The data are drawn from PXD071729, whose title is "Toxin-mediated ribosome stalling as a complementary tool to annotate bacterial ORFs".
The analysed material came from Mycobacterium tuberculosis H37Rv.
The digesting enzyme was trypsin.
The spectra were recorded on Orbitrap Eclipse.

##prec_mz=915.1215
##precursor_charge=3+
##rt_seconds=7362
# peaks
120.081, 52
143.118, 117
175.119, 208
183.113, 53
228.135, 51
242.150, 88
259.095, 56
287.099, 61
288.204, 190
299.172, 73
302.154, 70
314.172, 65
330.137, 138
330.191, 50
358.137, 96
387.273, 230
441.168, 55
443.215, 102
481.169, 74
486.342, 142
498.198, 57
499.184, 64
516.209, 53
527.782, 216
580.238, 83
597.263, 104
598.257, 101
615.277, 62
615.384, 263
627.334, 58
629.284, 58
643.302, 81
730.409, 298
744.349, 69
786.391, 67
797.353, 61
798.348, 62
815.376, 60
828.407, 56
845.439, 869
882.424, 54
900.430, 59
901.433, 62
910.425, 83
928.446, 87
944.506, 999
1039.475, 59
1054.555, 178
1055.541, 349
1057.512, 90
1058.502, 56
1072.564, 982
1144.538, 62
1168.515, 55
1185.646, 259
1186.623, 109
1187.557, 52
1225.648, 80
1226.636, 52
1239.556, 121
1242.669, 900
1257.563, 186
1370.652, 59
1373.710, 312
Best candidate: GDNAGTVEALEEALMGIQVDDEVVLR
Certainty: near certain, 99%
Formula: C115H191N31O44S
Share of listed intensity explained: 83%
Cleavages seen: 18 of 25
Protein match: Translation initiation factor IF-2 (infB, P9WKK1)
Protein positions: 706-731
Precursor neutral mass: 2742.343 Da
Residues whose order the peaks leave open: G1-N3, G5-T6, E8-L10, E11-A13
Peak labels:
175.119  y1
228.135  QV internal
242.150  IQ internal
259.095  EE internal
287.099  b3
288.204  y2
299.172  GIQ internal
302.154  LMG internal
314.172  EAL internal
358.137  b4
387.273  y3
443.215  EALE internal
486.342  y4
498.198  b6-H2O
499.184  b6-NH3
516.209  b6
527.782  y9-H2O++
597.263  b7-H2O
598.257  b7-NH3
615.277  b7
615.384  y5
730.409  y6
797.353  b9-H2O
828.407  y7-NH3
845.439  y7
910.425  b10-H2O
928.446  b10
944.506  y8
1039.475  b11-H2O
1054.555  y9-H2O
1055.541  y9-NH3
1072.564  y9
1168.515  b12-H2O
1185.646  y10
1225.648  y11-NH3
1239.556  b13-H2O
1242.669  y11
1257.563  b13
1370.652  b14
1373.710  y12